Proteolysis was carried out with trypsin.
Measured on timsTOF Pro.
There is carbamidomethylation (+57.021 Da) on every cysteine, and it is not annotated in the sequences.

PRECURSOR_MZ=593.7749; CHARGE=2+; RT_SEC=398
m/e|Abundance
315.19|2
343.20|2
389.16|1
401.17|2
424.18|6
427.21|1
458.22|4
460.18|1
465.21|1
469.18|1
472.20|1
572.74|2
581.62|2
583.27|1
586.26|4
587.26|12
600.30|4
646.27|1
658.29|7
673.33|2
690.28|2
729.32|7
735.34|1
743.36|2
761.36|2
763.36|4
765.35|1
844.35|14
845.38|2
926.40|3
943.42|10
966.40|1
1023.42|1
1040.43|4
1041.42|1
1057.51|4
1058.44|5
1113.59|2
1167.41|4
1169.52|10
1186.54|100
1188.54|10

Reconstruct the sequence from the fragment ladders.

Precursor: m/z 593.7749; charge: 2+; neutral mass: 1185.535 Da.

y fragments, read from the C-terminus, starting with one water and one proton (19.018):
y? 729.32: +710.30 = an unread stretch
y? 844.35: +115.03 = D
y? 943.42: +99.07 = V
y? 1058.44: +115.02 = D
Spacing between the final y ion and MH+: 128.10 = K

b ladder, starting at 1.007 for a proton, read from the N-terminus:
b? 343.20: +342.19 = a gap, perhaps R + W
b? 458.22: +115.02 = D
b? 926.40: +468.18 = an unread stretch
b? 1040.43: +114.03 = N
Delta mass, final b ion to full peptide (MH+ minus water): 128.10 = K

These steps get as far as KDVD[gap 468.18]NK, leaving the gaps open.

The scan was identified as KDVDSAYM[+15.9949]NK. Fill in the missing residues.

468.18: SAYM[+15.9949], 468.168 by calculation
Whole peptide: calculated 1185.534 Da, measured 1185.535.

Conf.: very high
Fragment assignments:
ion	m/z
b3	343.20
b4	458.22
y8 2+	472.20
y6	729.32
b7-H2O	761.36
y7	844.35
b8	926.40
y8	943.42
b9-NH3	1023.42
b9	1040.43
y9-NH3	1041.42
y9	1058.44
precursor	1186.54